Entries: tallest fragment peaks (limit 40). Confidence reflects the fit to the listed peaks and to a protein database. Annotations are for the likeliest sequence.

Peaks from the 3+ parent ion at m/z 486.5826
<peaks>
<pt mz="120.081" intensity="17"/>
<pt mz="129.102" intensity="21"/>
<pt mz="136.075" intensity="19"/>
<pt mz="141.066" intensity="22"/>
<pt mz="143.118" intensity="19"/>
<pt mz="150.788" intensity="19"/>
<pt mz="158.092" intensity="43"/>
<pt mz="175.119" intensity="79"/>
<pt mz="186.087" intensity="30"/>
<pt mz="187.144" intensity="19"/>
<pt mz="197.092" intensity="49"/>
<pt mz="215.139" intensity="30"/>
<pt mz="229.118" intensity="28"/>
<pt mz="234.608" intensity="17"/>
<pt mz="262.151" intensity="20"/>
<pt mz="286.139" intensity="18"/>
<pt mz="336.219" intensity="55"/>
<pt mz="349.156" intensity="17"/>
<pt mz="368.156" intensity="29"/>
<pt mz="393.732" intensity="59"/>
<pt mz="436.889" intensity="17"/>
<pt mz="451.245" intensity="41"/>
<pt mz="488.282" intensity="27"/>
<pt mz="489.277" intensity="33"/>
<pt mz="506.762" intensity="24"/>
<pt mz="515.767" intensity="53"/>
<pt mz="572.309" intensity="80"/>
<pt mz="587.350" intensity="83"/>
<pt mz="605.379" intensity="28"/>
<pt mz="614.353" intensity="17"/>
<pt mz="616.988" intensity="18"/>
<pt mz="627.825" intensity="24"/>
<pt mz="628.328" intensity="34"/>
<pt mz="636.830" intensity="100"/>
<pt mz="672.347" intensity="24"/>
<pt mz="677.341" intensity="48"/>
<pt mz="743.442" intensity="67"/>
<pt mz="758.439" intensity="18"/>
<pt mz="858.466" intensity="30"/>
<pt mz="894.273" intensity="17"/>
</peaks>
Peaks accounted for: {"175.12": "y1", "336.22": "y6^2", "393.73": "y7^2", "451.25": "y8^2", "515.77": "y9^2", "572.31": "y10^2", "636.83": "y11^2", "672.35": "y12^2", "186.09": "b2", "506.76": "y9-H2O^2", "627.83": "y11-H2O^2", "158.09": "a2", "286.14": "internal DVA", "628.33": "y11-H2O^2 iso1"}
Best match: NAELEDDVAGLRR - 99%
Modifications: none
Error: -0.7 ppm
Intensity explained: 48%
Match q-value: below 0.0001

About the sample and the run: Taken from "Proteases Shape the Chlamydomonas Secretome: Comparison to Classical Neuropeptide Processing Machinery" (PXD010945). The sample was prepared from Chlamydomonas reinhardtii. Sample details: material: soluble secretome of mating gametes; extract: SDS-PAGE gel slice, tryptic digest. Peptides were produced with trypsin as the protease. Instrument | Orbitrap Fusion.